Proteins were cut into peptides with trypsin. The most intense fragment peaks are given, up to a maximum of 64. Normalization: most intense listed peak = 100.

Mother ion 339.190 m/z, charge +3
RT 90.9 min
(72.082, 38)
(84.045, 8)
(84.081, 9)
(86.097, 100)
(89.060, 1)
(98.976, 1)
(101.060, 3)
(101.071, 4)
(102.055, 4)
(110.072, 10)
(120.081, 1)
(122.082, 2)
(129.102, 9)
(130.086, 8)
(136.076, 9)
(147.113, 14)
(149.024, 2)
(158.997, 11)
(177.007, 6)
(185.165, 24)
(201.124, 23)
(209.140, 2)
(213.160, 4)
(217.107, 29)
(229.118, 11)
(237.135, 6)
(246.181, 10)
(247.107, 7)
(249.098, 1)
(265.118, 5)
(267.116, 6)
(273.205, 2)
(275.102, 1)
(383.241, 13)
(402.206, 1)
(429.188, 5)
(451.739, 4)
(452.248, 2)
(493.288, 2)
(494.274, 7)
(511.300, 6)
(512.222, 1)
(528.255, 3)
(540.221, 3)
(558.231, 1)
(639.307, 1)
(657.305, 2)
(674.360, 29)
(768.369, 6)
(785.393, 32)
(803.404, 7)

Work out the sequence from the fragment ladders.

Converting the precursor at m/z 339.190 (3+) to neutral mass gives 1014.548 Da.

Reading the y ions from the C-terminus, with water plus a proton (19.018) as the start:
y1 147.113: +128.095 = K
y2 246.181: +99.068 = V
y3 383.241: +137.060 = H
y4 511.300: +128.059 = Q
y5 674.360: +163.060 = Y
y6 803.404: +129.044 = E
From the last y ion to the intact peptide (MH+): 212.15 = maybe L/I + V; order not shown

From these steps alone: [212.15 Da]EYQHVK.

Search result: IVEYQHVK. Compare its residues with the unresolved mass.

212.15 Da is IV, whose residues add up to 212.152.
The peptide's calculated mass is 1014.550 Da.

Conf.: 0.99
What each peak is: 86.10: imm(L/I), 72.08: imm(V), 785.39: y6-18, 674.36: y5, 185.17: a2, 201.12: int VE-28, 147.11: y1, 383.24: y3, 229.12: int VE, 110.07: imm(H), 246.18: y2, 129.10: y1-18, 136.08: imm(Y), 84.08: imm(K-17), 130.09: y1-17, 84.05: imm(E-18), 803.40: y6, 494.27: y4-17, 237.14: int HV, 511.30: y4, 429.19: int YQH, 451.74: y7(2+), 213.16: b2, 102.06: imm(E), 101.07: imm(Q), 528.26: int YQHV, 209.14: int HV-28, 493.29: y4-18, 558.23: int EYQH, 402.21: y6(2+)